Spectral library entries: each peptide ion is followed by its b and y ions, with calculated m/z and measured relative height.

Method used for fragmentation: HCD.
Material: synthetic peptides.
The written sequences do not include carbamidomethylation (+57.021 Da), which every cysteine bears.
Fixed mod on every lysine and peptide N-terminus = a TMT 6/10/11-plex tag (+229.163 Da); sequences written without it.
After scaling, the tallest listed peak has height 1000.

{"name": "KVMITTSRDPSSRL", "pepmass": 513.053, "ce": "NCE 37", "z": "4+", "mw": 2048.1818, "masses": [132.102, 280.164, 294.218, 343.752, 375.235, 409.272, 459.288, 462.267, 465.814, 497.630, 516.338, 558.992, 559.320, 566.862, 588.003, 610.378, 616.833, 674.347, 682.354], "heights": [29, 88, 147, 147, 29, 323, 147, 88, 206, 1000, 206, 59, 912, 88, 88, 59, 29, 59, 59], "label": ["y1", "y5 2+", "b1 2+", "b2 2+", "y3", "b3 2+", "b8 3+", "y4", "b4 2+", "b9 3+", "b5 2+", "b11 3+", "y5", "b6 2+", "b12 3+", "b7 2+", "y11 2+", "y6", "y12 2+"]}

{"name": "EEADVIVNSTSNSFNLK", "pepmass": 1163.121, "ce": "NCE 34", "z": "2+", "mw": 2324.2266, "masses": [359.213, 376.276, 488.255, 489.360, 559.292, 603.403, 674.319, 750.471, 773.388, 837.503, 886.472, 951.546, 985.540, 1038.578, 1099.583, 1139.626, 1186.615, 1226.658, 1340.701, 1439.769, 1488.738, 1552.853, 1651.922], "heights": [179, 464, 250, 214, 143, 214, 1000, 107, 714, 143, 714, 107, 464, 143, 143, 143, 71, 179, 322, 286, 36, 179, 107], "label": ["b1", "y1", "b2", "y2", "b3", "y3", "b4", "y4", "b5", "y5", "b6", "y6", "b7", "y7", "b8", "y8", "b9", "y9", "y10", "y11", "b12", "y12", "y13"]}

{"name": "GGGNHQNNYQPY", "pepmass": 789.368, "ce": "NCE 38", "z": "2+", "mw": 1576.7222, "masses": [182.081, 279.134, 287.192, 344.213, 390.701, 401.235, 447.723, 504.744, 515.278, 586.276, 650.305, 652.336, 780.395, 894.438, 1008.481, 1171.544, 1299.603], "heights": [130, 690, 30, 30, 720, 50, 610, 1000, 620, 650, 130, 650, 240, 120, 170, 80, 60], "label": ["y1", "y2", "b1", "b2", "b6 2+", "b3", "b7 2+", "b8 2+", "b4", "b9 2+", "b10 2+", "b5", "b6", "b7", "b8", "b9", "b10"]}

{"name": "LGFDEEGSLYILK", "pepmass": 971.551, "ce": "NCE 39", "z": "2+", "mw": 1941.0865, "masses": [343.254, 376.276, 400.276, 489.360, 547.344, 602.444, 662.371, 765.507, 791.414, 878.591, 920.456, 965.623, 977.478, 1022.645, 1064.510, 1151.687, 1177.594, 1280.730, 1340.657, 1395.757, 1453.741, 1542.825, 1566.825, 1599.847], "heights": [420, 1000, 270, 690, 180, 340, 820, 280, 260, 100, 260, 60, 150, 170, 380, 90, 310, 160, 380, 40, 160, 30, 60, 50], "label": ["b1", "y1", "b2", "y2", "b3", "y3", "b4", "y4", "b5", "y5", "b6", "y6", "b7", "y7", "b8", "y8", "b9", "y9", "b10", "y10", "b11", "y11", "b12", "y12"]}

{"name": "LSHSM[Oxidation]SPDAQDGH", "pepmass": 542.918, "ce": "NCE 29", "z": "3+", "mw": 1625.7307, "masses": [156.077, 213.098, 284.176, 327.692, 328.125, 370.154, 401.210, 413.670, 430.286, 444.726, 527.221, 530.704, 550.766, 567.345, 586.284, 642.248, 650.314, 654.377, 707.827, 736.338, 739.301, 826.333, 888.445], "heights": [910, 570, 490, 670, 260, 350, 700, 180, 160, 870, 540, 160, 560, 590, 160, 160, 150, 190, 420, 480, 1000, 490, 180], "label": ["y1", "y2", "b3 2+", "b4 2+", "y3", "y7 2+", "b5 2+", "y8 2+", "b2", "b6 2+", "y5", "y10 2+", "b8 2+", "b3", "b9 2+", "y6", "b10 2+", "b4", "b11 2+", "b12 2+", "y7", "y8", "b6"]}

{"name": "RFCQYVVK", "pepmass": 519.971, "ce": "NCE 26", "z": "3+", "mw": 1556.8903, "masses": [193.639, 238.176, 267.173, 347.189, 376.276, 411.218, 475.344, 492.750, 542.284, 574.413, 591.818, 693.370, 737.476, 821.429, 865.534, 984.492, 1083.561], "heights": [50, 30, 30, 160, 480, 320, 1000, 490, 820, 520, 220, 70, 220, 40, 50, 50, 50], "label": ["b1 2+", "y2 2+", "b2 2+", "b3 2+", "y1", "b4 2+", "y2", "b5 2+", "b6 2+", "y3", "b7 2+", "b3", "y4", "b4", "y5", "b5", "b6"]}

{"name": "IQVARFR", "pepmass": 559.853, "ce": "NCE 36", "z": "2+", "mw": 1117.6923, "masses": [175.119, 322.187, 343.254, 388.730, 399.263, 471.313, 472.798, 478.288, 549.326, 570.381, 641.418, 648.394, 776.453, 797.519], "heights": [1000, 290, 790, 70, 390, 620, 120, 40, 140, 490, 430, 180, 640, 190], "label": ["y1", "y2", "b1", "y6 2+", "b5 2+", "b2", "b6 2+", "y3", "y4", "b3", "b4", "y5", "y6", "b5"]}

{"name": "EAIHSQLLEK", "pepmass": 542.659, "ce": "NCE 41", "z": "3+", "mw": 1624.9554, "masses": [309.705, 340.700, 359.213, 376.276, 384.216, 430.250, 448.245, 504.787, 505.318, 543.334, 618.402, 680.393, 731.486, 767.425, 859.545, 895.484, 946.577], "heights": [10, 400, 120, 340, 310, 590, 230, 50, 460, 1000, 440, 100, 210, 50, 50, 10, 50], "label": ["y3 2+", "b4 2+", "b1", "y1", "b5 2+", "b2", "b6 2+", "b7 2+", "y2", "b3", "y3", "b4", "y4", "b5", "y5", "b6", "y6"]}